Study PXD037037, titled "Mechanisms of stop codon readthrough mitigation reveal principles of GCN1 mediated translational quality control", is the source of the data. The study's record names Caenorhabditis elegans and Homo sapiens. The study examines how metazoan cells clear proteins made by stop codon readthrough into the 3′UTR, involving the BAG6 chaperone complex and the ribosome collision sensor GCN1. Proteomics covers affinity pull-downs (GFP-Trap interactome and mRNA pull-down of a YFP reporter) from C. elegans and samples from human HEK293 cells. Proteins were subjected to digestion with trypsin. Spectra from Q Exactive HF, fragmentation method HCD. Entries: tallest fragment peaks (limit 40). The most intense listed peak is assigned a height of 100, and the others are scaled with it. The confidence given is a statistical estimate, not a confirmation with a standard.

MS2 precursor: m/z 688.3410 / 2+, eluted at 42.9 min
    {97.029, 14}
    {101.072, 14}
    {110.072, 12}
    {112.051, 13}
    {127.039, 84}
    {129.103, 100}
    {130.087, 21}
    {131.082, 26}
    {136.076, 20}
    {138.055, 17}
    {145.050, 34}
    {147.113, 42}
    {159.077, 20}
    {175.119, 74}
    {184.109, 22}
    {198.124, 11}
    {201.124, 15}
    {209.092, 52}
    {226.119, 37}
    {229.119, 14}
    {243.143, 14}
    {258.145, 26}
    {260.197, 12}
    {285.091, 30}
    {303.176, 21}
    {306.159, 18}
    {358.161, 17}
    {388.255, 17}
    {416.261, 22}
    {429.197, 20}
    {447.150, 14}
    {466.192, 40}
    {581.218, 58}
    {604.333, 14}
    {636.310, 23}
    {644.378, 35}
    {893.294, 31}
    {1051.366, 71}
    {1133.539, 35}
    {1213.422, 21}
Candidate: NKGDDLETDLQK, highly likely
Molecular formula: C56H94N16O24 | Precursor mass error: +3.5 ppm | Explained intensity: 27% | From protein: Thioredoxin domain-containing protein (sco-1, Q17557) | Species: Caenorhabditis elegans
Ion assignments: 101.072 is imm Q; 129.103 is y(1)-H2O; 130.087 is y(1)-NH3; 147.113 is y(1); 226.119 is b(2)-NH3; 243.143 is b(2); 258.145 is y(2)-NH3; 388.255 is y(3); 604.333 is y(5); 1133.539 is y(10)